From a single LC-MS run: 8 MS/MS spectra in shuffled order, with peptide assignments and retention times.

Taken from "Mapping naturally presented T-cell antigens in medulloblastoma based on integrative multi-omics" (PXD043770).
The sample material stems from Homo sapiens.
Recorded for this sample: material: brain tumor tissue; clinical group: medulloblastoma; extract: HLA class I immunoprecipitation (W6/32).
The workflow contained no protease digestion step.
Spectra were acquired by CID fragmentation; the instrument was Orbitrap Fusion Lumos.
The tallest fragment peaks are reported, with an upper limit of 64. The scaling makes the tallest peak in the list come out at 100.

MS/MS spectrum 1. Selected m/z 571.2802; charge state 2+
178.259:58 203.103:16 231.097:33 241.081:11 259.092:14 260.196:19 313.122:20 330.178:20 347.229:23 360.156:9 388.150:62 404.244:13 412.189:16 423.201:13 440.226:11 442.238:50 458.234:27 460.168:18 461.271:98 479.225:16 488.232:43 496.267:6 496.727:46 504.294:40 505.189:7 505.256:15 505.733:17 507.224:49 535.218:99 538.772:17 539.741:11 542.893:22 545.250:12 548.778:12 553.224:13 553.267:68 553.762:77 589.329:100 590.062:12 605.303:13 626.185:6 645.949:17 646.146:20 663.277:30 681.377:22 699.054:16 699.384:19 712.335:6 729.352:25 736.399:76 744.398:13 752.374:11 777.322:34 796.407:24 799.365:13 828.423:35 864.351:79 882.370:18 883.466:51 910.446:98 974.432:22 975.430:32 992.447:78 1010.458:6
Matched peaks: 231.10 -> a2, 241.08 -> b2-H2O, 259.09 -> b2, 260.20 -> y2, 330.18 -> NSK internal, 347.23 -> y3, 388.15 -> b3-H2O, 423.20 -> FFQ internal, 442.24 -> y7²⁺, 458.23 -> QNSK internal, 461.27 -> y4, 496.73 -> b8-H2O²⁺, 505.73 -> b8²⁺, 535.22 -> b4-H2O, 553.22 -> b4, 589.33 -> y5, 663.28 -> b5-H2O, 736.40 -> y6, 777.32 -> b6-H2O, 864.35 -> b7-H2O, 882.37 -> b7, 883.47 -> y7, 992.45 -> b8-H2O, 1010.46 -> b8
Peptide call: EEFFQNSKL
Conf.: near certain
Also possible: n/a
Further peaks fit a co-eluting peptide: TENDIRVM(+15.99)F, 2+, precursor 570.77. Ions: 313.12 -> y2, 412.19 -> y3, 460.17 -> b4, 681.38 -> y5, 729.35 -> b6, 828.42 -> b7, 910.45 -> y7
tR = 54.6 min

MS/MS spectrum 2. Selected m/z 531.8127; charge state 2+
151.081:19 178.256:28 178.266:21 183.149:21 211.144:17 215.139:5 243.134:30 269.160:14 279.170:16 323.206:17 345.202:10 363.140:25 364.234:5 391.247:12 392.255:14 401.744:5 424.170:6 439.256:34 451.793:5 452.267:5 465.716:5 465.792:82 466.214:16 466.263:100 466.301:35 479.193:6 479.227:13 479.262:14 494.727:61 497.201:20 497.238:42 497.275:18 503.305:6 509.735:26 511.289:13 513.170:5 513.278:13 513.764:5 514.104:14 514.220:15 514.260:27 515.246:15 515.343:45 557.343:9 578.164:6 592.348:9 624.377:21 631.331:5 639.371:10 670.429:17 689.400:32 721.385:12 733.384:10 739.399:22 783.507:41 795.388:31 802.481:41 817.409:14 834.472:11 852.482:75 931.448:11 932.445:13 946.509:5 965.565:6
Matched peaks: 183.15 -> a2, 211.14 -> b2, 243.13 -> y2-H2O, 345.20 -> b6²⁺, 364.23 -> LHI internal, 401.74 -> b7²⁺, 439.26 -> b4, 466.26 -> b8²⁺, 479.26 -> LDLH internal, 511.29 -> y4, 624.38 -> y5, 689.40 -> b6, 721.39 -> y6-H2O, 739.40 -> y6, 802.48 -> b7, 834.47 -> y7-H2O, 852.48 -> y7, 965.57 -> y8
Peptide call: PLLDLHIEL
Conf.: near certain
Also possible: n/a
tR = 85.4 min

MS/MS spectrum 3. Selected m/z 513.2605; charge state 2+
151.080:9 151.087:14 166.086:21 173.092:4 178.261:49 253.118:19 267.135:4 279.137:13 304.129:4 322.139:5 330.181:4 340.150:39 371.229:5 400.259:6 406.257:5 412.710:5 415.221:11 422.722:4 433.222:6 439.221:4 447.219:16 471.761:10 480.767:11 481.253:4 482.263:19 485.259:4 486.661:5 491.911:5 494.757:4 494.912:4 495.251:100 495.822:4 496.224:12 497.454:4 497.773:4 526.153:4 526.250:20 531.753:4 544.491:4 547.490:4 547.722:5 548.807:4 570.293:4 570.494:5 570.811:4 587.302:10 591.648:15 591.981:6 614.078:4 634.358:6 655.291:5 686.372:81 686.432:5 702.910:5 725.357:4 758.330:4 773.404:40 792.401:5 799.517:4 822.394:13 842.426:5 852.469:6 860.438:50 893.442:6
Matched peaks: 166.09 -> y1, 253.12 -> y2, 322.14 -> y3-H2O, 340.15 -> y3, 371.23 -> b3, 439.22 -> y4, 482.26 -> b4-H2O, 526.25 -> y5, 587.30 -> b5, 655.29 -> y6, 686.37 -> b6, 773.40 -> b7, 842.43 -> b8-H2O, 860.44 -> b8
Peptide call: KELESVSSF
Conf.: near certain
Also possible: n/a
tR = 44.8 min

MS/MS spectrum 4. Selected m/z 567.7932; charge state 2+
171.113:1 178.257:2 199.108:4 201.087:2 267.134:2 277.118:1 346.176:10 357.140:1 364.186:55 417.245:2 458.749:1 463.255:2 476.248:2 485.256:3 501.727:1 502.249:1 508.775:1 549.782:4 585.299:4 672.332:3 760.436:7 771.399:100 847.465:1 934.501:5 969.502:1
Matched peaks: 171.11 -> PT-CO internal, 199.11 -> PT internal, 201.09 -> b2, 267.13 -> y2, 346.18 -> y3-H2O, 364.19 -> y3, 458.75 -> y8-H2O²⁺, 463.26 -> y4, 476.25 -> b9-H2O²⁺, 485.26 -> b9²⁺, 585.30 -> b5, 672.33 -> b6, 771.40 -> b7, 934.50 -> y8, 969.50 -> b9
Peptide call: AEREVSVPTF
Conf.: near certain
Also possible: n/a
tR = 54.7 min

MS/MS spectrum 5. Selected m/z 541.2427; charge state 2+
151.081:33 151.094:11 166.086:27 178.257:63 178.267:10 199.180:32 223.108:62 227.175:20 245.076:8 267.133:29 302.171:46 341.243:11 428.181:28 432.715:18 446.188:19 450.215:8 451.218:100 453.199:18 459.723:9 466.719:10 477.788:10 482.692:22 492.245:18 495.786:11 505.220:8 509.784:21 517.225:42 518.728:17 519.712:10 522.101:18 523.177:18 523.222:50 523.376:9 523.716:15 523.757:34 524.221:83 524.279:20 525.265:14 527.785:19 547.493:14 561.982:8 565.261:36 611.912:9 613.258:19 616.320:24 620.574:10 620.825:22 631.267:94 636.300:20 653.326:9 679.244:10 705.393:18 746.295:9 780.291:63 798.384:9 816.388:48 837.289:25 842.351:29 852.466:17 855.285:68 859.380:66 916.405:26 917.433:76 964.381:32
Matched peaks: 166.09 -> y1, 223.11 -> y2, 428.18 -> b4-H2O, 446.19 -> b4, 451.22 -> y4, 517.23 -> b5, 565.26 -> y5, 613.26 -> b6-H2O, 631.27 -> b6, 636.30 -> y6, 746.30 -> b7, 842.35 -> b8-NH3, 859.38 -> b8, 916.41 -> b9
Peptide call: TESQANDIGF
Conf.: near certain
Also possible: n/a
tR = 51.5 min

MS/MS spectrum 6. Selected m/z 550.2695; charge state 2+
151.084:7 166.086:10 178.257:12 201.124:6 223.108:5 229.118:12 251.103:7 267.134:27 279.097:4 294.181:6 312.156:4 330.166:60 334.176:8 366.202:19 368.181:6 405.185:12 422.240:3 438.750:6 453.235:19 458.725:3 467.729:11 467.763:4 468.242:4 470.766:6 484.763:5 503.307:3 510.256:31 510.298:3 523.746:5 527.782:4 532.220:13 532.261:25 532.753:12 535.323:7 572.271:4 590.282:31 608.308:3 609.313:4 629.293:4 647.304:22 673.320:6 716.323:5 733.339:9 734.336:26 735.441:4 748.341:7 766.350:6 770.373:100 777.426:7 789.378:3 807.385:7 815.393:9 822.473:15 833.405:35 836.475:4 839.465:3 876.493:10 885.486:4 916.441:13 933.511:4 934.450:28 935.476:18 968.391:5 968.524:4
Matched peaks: 166.09 -> y1, 201.12 -> a2, 229.12 -> b2, 267.13 -> y2, 312.16 -> b3-H2O, 330.17 -> b3, 366.20 -> y3, 453.24 -> y4, 510.26 -> y5, 572.27 -> b5-H2O, 590.28 -> b5, 629.29 -> b6-H2O, 647.30 -> b6, 673.32 -> y6, 716.32 -> b7-H2O, 734.34 -> b7, 770.37 -> y7, 815.39 -> b8-H2O, 833.41 -> b8, 916.44 -> b9-H2O, 934.45 -> b9
Peptide call: VETPYGSVTF
Conf.: near certain
Also possible: n/a
Further peaks fit a co-eluting peptide: DYSSILQKF, 2+, precursor 550.78. Ions: 279.10 -> b2, 294.18 -> y2, 422.24 -> y3, 535.32 -> y4, 735.44 -> y6, 807.39 -> b7, 822.47 -> y7
tR = 73.9 min

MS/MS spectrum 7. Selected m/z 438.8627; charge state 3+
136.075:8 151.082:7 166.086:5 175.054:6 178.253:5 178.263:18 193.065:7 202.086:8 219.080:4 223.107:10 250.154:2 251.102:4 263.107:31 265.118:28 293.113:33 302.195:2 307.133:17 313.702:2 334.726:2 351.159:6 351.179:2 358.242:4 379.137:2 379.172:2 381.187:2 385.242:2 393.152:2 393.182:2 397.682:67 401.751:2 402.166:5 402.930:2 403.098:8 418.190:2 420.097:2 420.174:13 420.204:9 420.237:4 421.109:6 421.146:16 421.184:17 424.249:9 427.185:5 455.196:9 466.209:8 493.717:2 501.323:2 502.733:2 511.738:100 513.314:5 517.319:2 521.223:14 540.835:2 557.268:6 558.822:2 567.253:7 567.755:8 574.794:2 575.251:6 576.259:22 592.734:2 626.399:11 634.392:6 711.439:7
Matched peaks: 136.08 -> immonium Y, 166.09 -> y1, 265.12 -> a2, 293.11 -> b2, 397.68 -> y6²⁺, 455.20 -> y7²⁺, 466.21 -> y3, 502.73 -> y8-H2O²⁺, 511.74 -> y8²⁺, 521.22 -> b4, 567.25 -> y9-H2O²⁺, 567.76 -> y9-H2O²⁺ 13C, 575.25 -> b9²⁺, 576.26 -> y9²⁺
Peptide call: YEIDGRDYHF
Conf.: near certain
Also possible: n/a
tR = 57.6 min

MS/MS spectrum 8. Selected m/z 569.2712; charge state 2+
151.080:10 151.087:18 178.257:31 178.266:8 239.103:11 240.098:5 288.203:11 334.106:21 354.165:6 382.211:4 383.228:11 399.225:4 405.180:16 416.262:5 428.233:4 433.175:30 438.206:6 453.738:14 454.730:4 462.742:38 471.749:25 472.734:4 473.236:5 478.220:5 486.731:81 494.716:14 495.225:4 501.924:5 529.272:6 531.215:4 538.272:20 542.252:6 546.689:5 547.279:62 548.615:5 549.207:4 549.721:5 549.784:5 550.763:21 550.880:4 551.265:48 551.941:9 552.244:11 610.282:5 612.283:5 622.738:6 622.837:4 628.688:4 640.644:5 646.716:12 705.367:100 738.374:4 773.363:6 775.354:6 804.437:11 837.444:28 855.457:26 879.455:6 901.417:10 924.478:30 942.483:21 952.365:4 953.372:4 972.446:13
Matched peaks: 334.11 -> b3, 405.18 -> a4, 433.18 -> b4, 478.22 -> b9-NH3²⁺, 486.73 -> b9²⁺, 705.37 -> y6, 773.36 -> b7, 804.44 -> y7, 901.42 -> b8
Peptide call: GEM(+15.99)VPSRQAF
Conf.: near certain
Also possible: n/a
tR = 38.4 min